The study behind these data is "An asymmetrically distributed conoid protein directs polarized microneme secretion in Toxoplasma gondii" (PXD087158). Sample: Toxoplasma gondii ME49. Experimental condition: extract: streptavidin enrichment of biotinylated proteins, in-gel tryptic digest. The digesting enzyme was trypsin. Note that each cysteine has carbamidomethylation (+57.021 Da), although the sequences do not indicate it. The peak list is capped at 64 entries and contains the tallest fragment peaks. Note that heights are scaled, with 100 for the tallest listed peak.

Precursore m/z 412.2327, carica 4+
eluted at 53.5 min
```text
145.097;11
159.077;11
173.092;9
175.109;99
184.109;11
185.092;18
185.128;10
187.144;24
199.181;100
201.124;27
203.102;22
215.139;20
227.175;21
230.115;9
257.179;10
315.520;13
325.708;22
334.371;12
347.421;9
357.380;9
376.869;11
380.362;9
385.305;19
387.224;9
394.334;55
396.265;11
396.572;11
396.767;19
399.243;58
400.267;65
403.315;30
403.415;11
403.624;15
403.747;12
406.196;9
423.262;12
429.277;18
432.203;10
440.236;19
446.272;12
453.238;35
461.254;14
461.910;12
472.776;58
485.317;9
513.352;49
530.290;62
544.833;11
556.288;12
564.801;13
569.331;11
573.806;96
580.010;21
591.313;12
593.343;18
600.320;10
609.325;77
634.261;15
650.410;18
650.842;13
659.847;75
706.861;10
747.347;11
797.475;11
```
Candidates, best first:
#1 LLTTASDFFHLPKR | 99%
Theoretical neutral mass: 1644.8988 Da
Cleavages seen: 10 of 13
Source protein: Uncharacterized protein (TGME49_310170, A0A125YTK4)
Residues: 161-174
Protein's organism: Toxoplasma gondii
Measured neutral mass: 1644.902 Da
Fragment matches: 400.267 = y3, 513.352 = y4, 257.179 = y4++, 650.410 = y5, 325.708 = y5++, 797.475 = y6, 399.243 = y6++, 472.776 = y7++, 315.520 = y7+++, 530.290 = y8++, 573.806 = y9++, 609.325 = y10++, 659.847 = y11++, 440.236 = y11+++, 227.175 = b2, 564.801 = y9-H2O++, 600.320 = y10-H2O++, 650.842 = y11-H2O++, 569.331 = b6-H2O, 199.181 = a2, 145.097 = int(TA-CO), 159.077 = int(AS), 173.092 = int(TA), 175.109 = int(TT-CO), 185.092 = int(TT-H2O), 187.144 = int(LT-CO), 203.102 = int(TT), 215.139 = int(LT), 387.224 = int(LTTA), 432.203 = int(FFH)